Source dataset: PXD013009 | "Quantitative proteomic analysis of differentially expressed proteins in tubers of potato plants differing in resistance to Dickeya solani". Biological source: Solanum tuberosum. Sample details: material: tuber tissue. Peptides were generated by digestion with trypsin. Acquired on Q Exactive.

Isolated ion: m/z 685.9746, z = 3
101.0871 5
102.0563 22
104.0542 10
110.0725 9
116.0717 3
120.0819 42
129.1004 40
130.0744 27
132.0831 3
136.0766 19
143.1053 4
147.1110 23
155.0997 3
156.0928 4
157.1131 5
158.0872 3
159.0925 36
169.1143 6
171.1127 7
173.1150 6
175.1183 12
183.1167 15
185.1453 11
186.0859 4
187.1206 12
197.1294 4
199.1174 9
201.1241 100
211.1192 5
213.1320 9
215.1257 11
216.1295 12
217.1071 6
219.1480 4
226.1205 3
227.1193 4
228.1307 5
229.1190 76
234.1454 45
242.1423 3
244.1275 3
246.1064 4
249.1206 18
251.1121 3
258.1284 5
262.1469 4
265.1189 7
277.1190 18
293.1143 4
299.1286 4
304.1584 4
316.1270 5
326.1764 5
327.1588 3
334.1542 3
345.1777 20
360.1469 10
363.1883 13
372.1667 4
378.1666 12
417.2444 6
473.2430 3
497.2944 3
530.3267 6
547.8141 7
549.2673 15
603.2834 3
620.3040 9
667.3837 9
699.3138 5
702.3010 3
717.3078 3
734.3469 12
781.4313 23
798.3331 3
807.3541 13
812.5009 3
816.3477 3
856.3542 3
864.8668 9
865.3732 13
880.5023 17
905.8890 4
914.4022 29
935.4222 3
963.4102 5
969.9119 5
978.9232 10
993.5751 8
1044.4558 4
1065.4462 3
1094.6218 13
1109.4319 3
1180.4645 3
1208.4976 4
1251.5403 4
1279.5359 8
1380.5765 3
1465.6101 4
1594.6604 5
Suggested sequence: VEVDTDRDNFMNAWESK (prob. 99%)
Molecular formula: C87H130N24O32S
Mass error: +0.8 ppm
Explained intensity: 50%
Cleavages seen: 12 of 16
Protein: ATP-dependent Clp protease proteolytic subunit (KY290_026968, A0ABQ7UZW6)
Observed mass: 2054.902 Da
Peaks accounted for:
mz,ion
147.1110,y1 +K
234.1454,y2 +S
363.1883,y3 +E
549.2673,y4 +W
620.3040,y5 +A
734.3469,y6 +N
699.3138,y11++
807.3541,y13++ +TD
864.8668,y14++ +D
914.4022,y15++ +V
978.9232,y16++ +E
229.1190,b2 +VE
1044.4558,b9
345.1777,y3-H2O
603.2834,y5-NH3
856.3542,y14-NH3++
905.8890,y15-NH3++
969.9119,y16-H2O++
201.1241,a2
186.0859,int(NA)
316.1270,int(WE)
372.1667,int(NAW)
102.0563,immonium E
104.0542,immonium M
120.0819,immonium F
159.0925,immonium W
865.3732,y14++ iso1